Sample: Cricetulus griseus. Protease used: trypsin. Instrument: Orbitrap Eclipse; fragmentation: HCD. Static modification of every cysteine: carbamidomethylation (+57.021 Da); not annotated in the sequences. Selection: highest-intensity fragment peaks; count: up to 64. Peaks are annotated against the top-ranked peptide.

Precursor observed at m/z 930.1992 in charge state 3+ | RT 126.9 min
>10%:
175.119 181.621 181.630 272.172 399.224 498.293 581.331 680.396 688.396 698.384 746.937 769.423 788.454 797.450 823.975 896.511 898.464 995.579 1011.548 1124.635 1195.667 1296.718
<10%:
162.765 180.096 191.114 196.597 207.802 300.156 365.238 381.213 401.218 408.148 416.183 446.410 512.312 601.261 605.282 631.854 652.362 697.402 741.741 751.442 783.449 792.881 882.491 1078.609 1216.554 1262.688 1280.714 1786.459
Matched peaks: 175.12 y1 | 272.17 y2 | 401.22 y3 | 698.38 y6 | 769.42 y7 | 898.46 y8 | 1011.55 y9 | 1124.64 y10 | 1195.67 y11 | 1296.72 y12 | 300.16 b3 | 512.31 b5 | 797.45 b8 | 896.51 b9 | 995.58 b10 | 1280.71 b13 | 399.22 GELV internal | 498.29 PSTLV internal
Putative peptide: LGELVDGLVVPSTLVTAILEAPVTEPR (0.98)
Modifications: none
Mass error: +4.4 ppm
Explained intensity: 67%
Bonds covered: 16 of 26
Species: Cricetulus griseus
Measured neutral mass: 2787.576 Da
Order taken from the database: L1-E3, L4-V5, D6-L8, P11-T13, L14-V15, P22-T24